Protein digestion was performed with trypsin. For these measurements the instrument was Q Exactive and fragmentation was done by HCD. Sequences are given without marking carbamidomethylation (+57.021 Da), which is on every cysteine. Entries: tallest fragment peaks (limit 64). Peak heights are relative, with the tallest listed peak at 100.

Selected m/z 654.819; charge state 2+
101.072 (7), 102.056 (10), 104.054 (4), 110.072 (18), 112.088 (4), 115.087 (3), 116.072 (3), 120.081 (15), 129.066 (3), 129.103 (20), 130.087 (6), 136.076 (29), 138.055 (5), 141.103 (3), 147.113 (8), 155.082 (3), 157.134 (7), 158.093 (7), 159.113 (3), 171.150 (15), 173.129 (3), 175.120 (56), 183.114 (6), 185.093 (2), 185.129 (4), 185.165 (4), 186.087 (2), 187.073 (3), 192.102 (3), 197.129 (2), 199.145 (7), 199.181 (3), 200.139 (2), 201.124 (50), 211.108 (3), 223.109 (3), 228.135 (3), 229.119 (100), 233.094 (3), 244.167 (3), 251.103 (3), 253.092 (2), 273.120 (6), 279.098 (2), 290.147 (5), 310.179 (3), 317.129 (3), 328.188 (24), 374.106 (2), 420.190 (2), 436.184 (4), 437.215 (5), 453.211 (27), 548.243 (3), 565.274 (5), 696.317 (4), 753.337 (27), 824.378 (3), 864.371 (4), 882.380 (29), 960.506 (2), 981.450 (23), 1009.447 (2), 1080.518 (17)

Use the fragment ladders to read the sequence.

The neutral mass of the precursor (m/z 654.819, 2+) is 1307.623 Da.

y-ion ladder, read starting at the C-terminus, from H2O plus a proton (19.018):
y1 175.120: +156.102 = R
y2 290.147: +115.027 = D
y3 437.215: +147.068 = F
y4 565.274: +128.059 = Q
y5 696.317: +131.043 = M
y6 753.337: +57.020 = G
y7 882.380: +129.043 = E
y8 981.450: +99.070 = V
y9 1080.518: +99.068 = V
Remaining mass between the last y ion and MH+: 228.11 = a gap that could be D + L/I, or E + V, or M + P

b ions in order from the N-terminus, measured from a proton (1.007):
b2 229.119: +228.112 = a gap that could be D + L/I, or E + V, or M + P
b3 328.188: +99.069 = V

Combined: [228.112 Da]VVEGMQFDR. These steps give only the mass of each gap.

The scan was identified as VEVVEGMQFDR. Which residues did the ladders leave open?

Gap 228.112 -> VE (228.111)
Its calculated mass is 1307.618 Da, and the precursor gives 1307.623.

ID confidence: 0.99
Ion assignments:
101.072,Imm-Q
102.056,Imm-E
104.054,Imm-M
112.088,Imm-R-NH3
120.081,Imm-F
158.093,y1-NH3
171.150,int(VV-CO)
175.120,y1
187.073,int(EG)
199.145,int(VV)
201.124,a2
211.108,b2-H2O
229.119,b2
273.120,y2-NH3
290.147,y2
310.179,b3-H2O
317.129,int(GMQ)
328.188,b3
420.190,y3-NH3
437.215,y3
548.243,y4-NH3
565.274,y4
696.317,y5
753.337,y6
864.371,y7-H2O
882.380,y7
981.450,y8
1080.518,y9